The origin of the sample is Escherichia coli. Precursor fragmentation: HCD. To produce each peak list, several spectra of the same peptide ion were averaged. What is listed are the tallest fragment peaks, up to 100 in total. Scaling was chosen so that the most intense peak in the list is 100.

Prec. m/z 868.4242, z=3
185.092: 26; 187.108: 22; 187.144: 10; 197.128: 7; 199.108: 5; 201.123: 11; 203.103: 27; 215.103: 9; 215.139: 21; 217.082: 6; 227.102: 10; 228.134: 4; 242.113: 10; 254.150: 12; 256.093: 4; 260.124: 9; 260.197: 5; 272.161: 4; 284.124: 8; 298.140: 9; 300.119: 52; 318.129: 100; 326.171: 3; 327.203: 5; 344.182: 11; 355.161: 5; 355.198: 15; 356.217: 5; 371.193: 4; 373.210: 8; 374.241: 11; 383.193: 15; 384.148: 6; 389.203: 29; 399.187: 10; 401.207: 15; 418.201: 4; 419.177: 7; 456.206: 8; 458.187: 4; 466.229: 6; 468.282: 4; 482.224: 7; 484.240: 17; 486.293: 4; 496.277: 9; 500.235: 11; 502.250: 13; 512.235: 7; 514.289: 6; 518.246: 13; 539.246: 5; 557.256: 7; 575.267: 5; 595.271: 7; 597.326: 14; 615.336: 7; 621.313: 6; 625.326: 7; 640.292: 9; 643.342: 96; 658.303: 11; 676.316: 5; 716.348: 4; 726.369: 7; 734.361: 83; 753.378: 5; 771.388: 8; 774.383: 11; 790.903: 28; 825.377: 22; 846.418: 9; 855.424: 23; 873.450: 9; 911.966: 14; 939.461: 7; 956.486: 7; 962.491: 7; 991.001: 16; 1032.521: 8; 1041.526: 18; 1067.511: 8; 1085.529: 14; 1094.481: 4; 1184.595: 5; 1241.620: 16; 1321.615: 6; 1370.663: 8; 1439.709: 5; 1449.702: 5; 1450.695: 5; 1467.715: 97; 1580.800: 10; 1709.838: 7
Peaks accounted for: y2 +IK (260.20), y3 +N (374.24), y6 +PGD (643.34), y7 +M (774.38), y8 +V (873.45), b2 +TT (203.10), b3 +D (318.13), b5 +VT (518.25), b6 +G (575.27), b7 +T (676.32), y6-H2O (625.33), y20-NH3^2 (1085.53), b2-H2O (185.09), b3-H2O (300.12), b4-H2O (399.19), b5-H2O (500.24), b6-H2O (557.26), b7-H2O (658.30), b8-H2O (771.39), internal-TGT-H2O (242.11), internal-GTI-H2O (254.15), internal-TGT (260.12), internal-GTI (272.16), internal-PEG (284.12), internal-TIE-H2O (326.17), internal-TIE (344.18), internal-IEL (356.22), internal-TGTI (373.21), internal-PEGV (383.19), internal-PGDN (384.15), internal-GTIE (401.21), internal-M(+57.02)VM (419.18), internal-PEGVE (512.24)
Candidate: TTDVTGTIELPEGVEM(+57.02)VMPGDNIK
Confidence: 85%
Other possibilities: none of these 15%
Formula: C110H183N27O41S2
Backbone bonds with an ion: 10 of 23
Stretches of unproven order: V4-T5, I8-M16, P19-D21, I23-K24